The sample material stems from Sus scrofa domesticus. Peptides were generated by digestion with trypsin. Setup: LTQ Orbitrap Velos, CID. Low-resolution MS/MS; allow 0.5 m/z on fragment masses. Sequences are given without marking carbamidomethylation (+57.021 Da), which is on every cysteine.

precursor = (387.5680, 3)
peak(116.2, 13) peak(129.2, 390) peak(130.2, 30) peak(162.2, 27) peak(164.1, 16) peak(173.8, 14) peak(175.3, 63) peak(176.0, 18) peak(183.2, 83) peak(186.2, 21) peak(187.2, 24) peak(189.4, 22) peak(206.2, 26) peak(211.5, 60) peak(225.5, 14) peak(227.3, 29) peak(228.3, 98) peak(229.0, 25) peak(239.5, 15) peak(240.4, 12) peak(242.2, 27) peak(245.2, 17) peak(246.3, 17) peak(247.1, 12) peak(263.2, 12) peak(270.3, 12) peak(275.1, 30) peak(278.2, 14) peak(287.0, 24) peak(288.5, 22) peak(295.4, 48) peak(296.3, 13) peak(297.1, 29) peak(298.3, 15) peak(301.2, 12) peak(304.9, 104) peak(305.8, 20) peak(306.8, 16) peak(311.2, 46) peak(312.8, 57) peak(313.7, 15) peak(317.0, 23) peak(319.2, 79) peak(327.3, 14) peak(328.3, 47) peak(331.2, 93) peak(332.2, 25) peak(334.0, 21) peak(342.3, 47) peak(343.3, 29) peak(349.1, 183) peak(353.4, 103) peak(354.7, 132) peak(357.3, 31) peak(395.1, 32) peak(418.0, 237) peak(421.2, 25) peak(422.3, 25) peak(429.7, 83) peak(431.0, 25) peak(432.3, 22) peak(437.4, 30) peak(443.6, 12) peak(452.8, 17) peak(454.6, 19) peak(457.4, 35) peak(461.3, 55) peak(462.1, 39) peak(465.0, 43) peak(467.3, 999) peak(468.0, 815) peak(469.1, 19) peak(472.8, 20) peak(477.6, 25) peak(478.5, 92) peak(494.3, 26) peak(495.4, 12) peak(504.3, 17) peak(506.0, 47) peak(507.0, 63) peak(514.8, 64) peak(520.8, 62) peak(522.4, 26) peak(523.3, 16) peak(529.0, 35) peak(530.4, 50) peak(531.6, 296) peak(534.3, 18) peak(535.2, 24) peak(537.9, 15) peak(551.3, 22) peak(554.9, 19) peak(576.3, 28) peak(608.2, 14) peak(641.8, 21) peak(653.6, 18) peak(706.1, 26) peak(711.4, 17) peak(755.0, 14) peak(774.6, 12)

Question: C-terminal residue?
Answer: Arginine (R)

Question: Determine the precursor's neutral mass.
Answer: Evaluating 3 × (m/z − 1.00728) gives 1159.682 Da.

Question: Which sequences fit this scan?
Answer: VKVENLFRR, 99%

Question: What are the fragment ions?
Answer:
| m/z | ion |
|---|---|
| 175.3 | y1 |
| 228.3 | b2 |
| 331.2 | y2 |
| 353.4 | y5^2 |
| 354.7 | y8^3 |
| 418.0 | y6^2 |
| 467.3 | y7^2 |
| 478.5 | y3 |
| 531.6 | y8^2 |

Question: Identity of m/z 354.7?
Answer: The peak at m/z 354.7 is y8^3: the last 8 residues (KVENLFRR), charge 3+.